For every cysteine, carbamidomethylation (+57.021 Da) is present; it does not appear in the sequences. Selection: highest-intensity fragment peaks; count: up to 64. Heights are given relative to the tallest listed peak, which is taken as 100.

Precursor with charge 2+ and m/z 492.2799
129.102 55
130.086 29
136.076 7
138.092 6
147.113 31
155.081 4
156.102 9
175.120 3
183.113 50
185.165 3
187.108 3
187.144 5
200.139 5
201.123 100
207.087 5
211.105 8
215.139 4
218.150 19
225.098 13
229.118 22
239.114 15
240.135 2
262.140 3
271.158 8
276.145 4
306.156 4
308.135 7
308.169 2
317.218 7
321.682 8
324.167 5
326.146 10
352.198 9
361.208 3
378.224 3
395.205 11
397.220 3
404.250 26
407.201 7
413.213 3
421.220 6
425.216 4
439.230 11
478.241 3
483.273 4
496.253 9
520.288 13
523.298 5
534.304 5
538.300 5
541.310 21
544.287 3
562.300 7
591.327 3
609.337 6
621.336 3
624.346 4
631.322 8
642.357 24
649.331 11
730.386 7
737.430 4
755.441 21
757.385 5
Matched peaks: y1-H2O 129.102, y1-NH3 130.086, y1 147.113, int SV 187.108, int LT-CO 187.144, y2-H2O 200.139, a2 201.123, int HS-H2O 207.087, b2-H2O 211.105, int LT 215.139, y2 218.150, int HS 225.098, b2 229.118, int TH 239.114, y5++ 271.158, int HSV-H2O 306.156, int THS-H2O 308.135, y3 317.218, y6++ 321.682, int HSV 324.167, int THS 326.146, int LTH 352.198, y7++ 378.224, int HSVA 395.205, y4 404.250, int THSV 425.216, int LTHS 439.230, prec-H2O++ 483.273, y5-H2O 523.298, y5 541.310, b5-H2O 562.300, y6-H2O 624.346, y6 642.357, b6-H2O 649.331, y7-H2O 737.430, y7 755.441
Best candidate: EVLTHSVAK 0.99
Mods: none | Share of listed intensity explained: 74% | Bond coverage: 7 of 8 | Observed mass: 982.545 Da

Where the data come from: Protease used: trypsin. Data acquired on Q Exactive.